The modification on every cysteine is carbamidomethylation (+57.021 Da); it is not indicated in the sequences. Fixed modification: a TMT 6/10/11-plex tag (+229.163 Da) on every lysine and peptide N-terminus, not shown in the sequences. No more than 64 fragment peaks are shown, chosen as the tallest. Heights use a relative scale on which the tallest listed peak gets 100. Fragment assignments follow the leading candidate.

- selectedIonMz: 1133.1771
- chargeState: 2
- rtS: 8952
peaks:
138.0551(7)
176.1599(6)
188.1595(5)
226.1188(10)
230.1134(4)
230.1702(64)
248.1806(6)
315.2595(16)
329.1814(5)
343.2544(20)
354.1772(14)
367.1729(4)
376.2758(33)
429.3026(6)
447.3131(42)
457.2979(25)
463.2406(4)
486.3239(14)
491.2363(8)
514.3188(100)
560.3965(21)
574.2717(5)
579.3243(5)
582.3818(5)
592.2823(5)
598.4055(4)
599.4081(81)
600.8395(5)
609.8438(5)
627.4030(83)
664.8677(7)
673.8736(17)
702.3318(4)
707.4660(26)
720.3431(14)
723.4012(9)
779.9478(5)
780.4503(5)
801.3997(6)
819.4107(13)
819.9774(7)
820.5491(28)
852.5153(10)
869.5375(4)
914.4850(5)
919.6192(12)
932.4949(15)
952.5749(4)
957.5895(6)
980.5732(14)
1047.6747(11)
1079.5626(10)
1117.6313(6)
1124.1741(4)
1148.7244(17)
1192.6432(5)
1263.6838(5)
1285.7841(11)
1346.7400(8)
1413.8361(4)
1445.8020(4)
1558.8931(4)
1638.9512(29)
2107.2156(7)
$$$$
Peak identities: 376.2758 (y(1)+ +K) | 447.3131 (y(2)+ +A) | 560.3965 (y(3)+ +I) | 707.4660 (y(4)+ +F) | 820.5491 (y(5)+ +L) | 919.6192 (y(6)+ +V) | 1047.6747 (y(7)+ +Q) | 1148.7244 (y(8)+ +T) | 1285.7841 (y(9)+ +H) | 1413.8361 (y(10)+ +Q) | 1638.9512 (y(12)+ +PQ) | 819.9774 (y(12)++) | 343.2544 (b(1)+ +I) | 457.2979 (b(2)+ +N) | 514.3188 (b(3)+ +G) | 627.4030 (b(4)+ +I) | 852.5153 (b(6)+ +PQ) | 980.5732 (b(7)+ +Q) | 1117.6313 (b(8)+ +H) | 609.8438 (b(9)++ +T) | 1346.7400 (b(10)+ +Q) | 673.8736 (b(10)++) | 1445.8020 (b(11)+ +V) | 723.4012 (b(11)++) | 1558.8931 (b(12)+ +L) | 779.9478 (b(12)++) | 600.8395 (b(9)-H2O++) | 664.8677 (b(10)-H2O++) | 315.2595 (a(1)+) | 429.3026 (a(2)+) | 486.3239 (a(3)+) | 599.4081 (a(4)+) | 952.5749 (a(7)+) | 1124.1741 (p-H2O++) | 226.1188 (int PQ) | 230.1134 (int TQ) | 329.1814 (int TQV) | 354.1772 (int PQQ) | 367.1729 (int QHT) | 491.2363 (int PQQH) | 592.2823 (int PQQHT) | 720.3431 (int PQQHTQ) | 230.1702 (cleaved tag) | 780.4503 (b(12)++ 13C)
Leading candidate: INGIPQQHTQVLFIAK (confidence 0.99)
Mods: only the fixed ones
Precursor mass error: -0.6 ppm
Bonds covered: 14 of 15
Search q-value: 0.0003
From protein: Cell adhesion molecule CEACAM5 (CEACAM5, P06731)
Residues: 629-644
Organism: Homo sapiens
Observed mass: 2264.340 Da
Order not shown by the fragments: P5-Q6

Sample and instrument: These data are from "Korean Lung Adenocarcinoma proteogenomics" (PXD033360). Sample species: Homo sapiens. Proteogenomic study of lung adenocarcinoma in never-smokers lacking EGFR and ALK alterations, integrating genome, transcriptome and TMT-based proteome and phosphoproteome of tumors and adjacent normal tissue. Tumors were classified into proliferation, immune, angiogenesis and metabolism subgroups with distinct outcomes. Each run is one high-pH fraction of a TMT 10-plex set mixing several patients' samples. Enzyme used for proteolysis: trypsin. Fragmentation was carried out by HCD, with Q Exactive as the instrument.